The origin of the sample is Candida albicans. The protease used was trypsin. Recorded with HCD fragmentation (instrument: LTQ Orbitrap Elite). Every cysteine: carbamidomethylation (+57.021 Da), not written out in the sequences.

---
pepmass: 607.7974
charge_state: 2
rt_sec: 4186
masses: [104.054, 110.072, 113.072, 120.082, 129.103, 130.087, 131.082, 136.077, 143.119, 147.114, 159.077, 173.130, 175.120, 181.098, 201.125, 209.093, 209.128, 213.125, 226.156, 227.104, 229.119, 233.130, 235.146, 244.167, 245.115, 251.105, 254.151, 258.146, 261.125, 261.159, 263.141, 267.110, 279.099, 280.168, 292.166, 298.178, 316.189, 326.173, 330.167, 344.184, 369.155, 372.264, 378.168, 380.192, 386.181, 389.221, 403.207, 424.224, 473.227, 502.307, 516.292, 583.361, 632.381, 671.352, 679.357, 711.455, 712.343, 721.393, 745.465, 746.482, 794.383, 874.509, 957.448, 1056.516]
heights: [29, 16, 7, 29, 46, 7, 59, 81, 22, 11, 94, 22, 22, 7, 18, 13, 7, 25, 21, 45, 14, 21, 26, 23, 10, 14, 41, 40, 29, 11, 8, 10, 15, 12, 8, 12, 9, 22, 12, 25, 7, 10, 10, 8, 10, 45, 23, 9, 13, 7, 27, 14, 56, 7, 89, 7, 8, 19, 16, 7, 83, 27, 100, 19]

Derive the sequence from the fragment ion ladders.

For precursor m/z 607.7974 and charge 2+: neutral mass 1213.580 Da.

Start at 19.018 (water plus a proton) and follow the y series from the C-terminus:
y1 175.120: +156.102 = R
y3 403.207: +228.087 = a gap (could be M + P, or N + N, in either order)
y4 516.292: +113.085 = L/I
y5 679.357: +163.065 = Y
y6 794.383: +115.026 = D
y7 957.448: +163.065 = Y
y8 1056.516: +99.068 = V
Whole peptide (MH+) minus the last y ion: 158.07 = a gap (could be A + S, or G + T, in either order)

The b series goes from the N-terminus, and its starting value is a proton (1.007):
b2 159.077: +158.070 = a gap (could be A + S, or G + T, in either order)
b3 258.146: +99.069 = V

These singly charged ions give only part of the sequence: (158.070 Da)VYDYL(228.087 Da)R. Mass does not tell L from I, so L stands for either.

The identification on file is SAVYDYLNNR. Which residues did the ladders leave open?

- SA: calculated 158.069, observed 158.070
- NN: calculated 228.086, observed 228.087
Its calculated mass is 1213.573 Da, and the precursor gives 1213.580.

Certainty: almost certain
Fragment matches: y1 +R (175.120) | y3 +NN (403.207) | y4 +L (516.292) | y5 +Y (679.357) | y6 +D (794.383) | y7 +Y (957.448) | y8 +V (1056.516) | b2 +SA (159.077) | b3 +V (258.146) | y3-NH3 (386.181) | a2 (131.082) | int(VY-CO) (235.146) | int(YD-CO) (251.105) | int(VY) (263.141) | int(YD) (279.099) | int(VYD) (378.168) | Y immonium (136.077)